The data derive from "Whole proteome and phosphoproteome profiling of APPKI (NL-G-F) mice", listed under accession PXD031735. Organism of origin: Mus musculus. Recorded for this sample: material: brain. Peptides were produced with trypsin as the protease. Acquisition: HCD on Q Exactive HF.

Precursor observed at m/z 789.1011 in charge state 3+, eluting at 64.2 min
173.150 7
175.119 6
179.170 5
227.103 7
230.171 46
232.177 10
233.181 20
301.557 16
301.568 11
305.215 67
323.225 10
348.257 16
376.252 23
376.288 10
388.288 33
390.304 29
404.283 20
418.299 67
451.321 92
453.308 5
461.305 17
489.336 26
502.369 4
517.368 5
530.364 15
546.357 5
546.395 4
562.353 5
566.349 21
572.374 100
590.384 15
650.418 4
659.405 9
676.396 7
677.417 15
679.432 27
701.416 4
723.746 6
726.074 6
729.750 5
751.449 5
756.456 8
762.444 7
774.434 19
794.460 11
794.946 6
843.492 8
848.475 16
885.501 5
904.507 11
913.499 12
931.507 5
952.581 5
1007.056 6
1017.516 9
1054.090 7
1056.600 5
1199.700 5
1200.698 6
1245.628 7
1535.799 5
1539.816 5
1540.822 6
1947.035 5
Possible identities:
1. (tmtpro)-LAT(ph)PEDK(tmtpro)QDIDK(tmtpro) - 0.99
Modified residues: a TMTpro tag on the N-terminus, phosphorylation on T3, a TMTpro tag on K7 and a TMTpro tag on K12
Theoretical neutral mass: 2364.2759 Da
Mass error: +2.3 ppm
Explained intensity: 54%
Bonds covered: 7 of 11
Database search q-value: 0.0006
From protein: Septin-5 (Septin5, Q9Z2Q6)
Neutral mass: 2364.281 Da
Order not fixed by the main ion series: P4-Q8
Peak labels: {"451.321": "y1", "566.349": "y2", "679.432": "y3", "794.460": "y4", "848.475": "y9^2", "418.299": "b1", "489.336": "b2", "904.507": "y5-H2O", "572.374": "b3-H3PO4", "913.499": "b6-H3PO4", "794.946": "b9-H3PO4^2", "390.304": "a1", "227.103": "internal PE", "676.396": "internal DK(tmtpro)Q", "774.434": "internal PEDK(tmtpro)", "1017.516": "internal PEDK(tmtpro)QD", "305.215": "intact tag"}